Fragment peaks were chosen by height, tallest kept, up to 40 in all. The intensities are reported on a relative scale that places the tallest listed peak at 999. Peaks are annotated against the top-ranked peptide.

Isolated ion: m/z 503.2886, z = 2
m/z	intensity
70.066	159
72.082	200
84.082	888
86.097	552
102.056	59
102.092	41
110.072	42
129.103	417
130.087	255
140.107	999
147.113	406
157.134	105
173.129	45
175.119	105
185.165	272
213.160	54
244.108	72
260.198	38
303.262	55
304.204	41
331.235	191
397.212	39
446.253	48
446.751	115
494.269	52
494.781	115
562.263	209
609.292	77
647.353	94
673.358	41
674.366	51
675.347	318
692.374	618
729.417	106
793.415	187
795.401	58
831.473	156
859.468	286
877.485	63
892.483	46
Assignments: [(147.11, "y1"), (331.24, "y2"), (562.26, "b4"), (675.35, "b5"), (859.47, "b6"), (129.10, "y1-18"), (130.09, "y1-17"), (647.35, "a5"), (831.47, "a6"), (494.78, "p-17^2+"), (84.08, "imm. K-17"), (86.10, "imm. L/I"), (102.06, "imm. E")]
Proposed sequence: RFEELK[+56.0262]K
How sure: probable
PTMs: propionylation on K6; Calculated monoisotopic mass: 1004.5655 Da; Precursor mass error: -2.8 ppm; Share of listed intensity explained: 51%; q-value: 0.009; Protein: IST1 homolog (IST1, P53990); Location: 356-362; Observed mass: 1004.563 Da; Order taken from the database: R1-E4

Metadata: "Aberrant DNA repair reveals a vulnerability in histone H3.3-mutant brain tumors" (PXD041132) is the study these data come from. The sample was sourced from Homo sapiens. Recorded for this sample: strain: U2OS; material: cells (histone gel bands from total extract). Protein digestion was performed with trypsin. Recorded with HCD fragmentation (instrument: Q Exactive HF).